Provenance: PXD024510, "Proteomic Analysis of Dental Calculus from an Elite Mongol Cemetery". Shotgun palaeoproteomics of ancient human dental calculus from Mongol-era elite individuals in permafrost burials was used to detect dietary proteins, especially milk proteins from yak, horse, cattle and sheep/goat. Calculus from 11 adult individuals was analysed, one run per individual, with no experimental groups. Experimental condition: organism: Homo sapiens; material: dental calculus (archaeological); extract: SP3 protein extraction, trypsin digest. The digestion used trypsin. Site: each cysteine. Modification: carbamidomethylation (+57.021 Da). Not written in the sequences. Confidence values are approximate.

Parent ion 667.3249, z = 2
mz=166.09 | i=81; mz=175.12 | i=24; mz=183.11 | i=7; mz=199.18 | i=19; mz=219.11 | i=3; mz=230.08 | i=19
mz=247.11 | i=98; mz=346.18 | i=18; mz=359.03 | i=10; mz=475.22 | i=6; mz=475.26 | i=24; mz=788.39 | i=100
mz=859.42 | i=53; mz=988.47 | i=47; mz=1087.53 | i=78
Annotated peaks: 175.12 [y1 +R]; 475.26 [y4 +TQA]; 788.39 [y7 +PTD]; 859.42 [y8 +A]; 988.47 [y9 +E]; 1087.53 [y10 +V]; 247.11 [b2 +VM(ox)]; 346.18 [b3 +V]; 475.22 [b4 +E]; 183.11 [b2-CH4SO]; 219.11 [a2]
Peptide: VM(ox)VEAPTDTQAR
ID confidence: 0.99
Modified residues: oxidation on M2 | Elemental formula: C54H92N16O21S | Precursor mass error: +0.7 ppm | Share of listed intensity explained: 78% | Residues the ladder does not order: V1-M2, P6-D8, T9-A11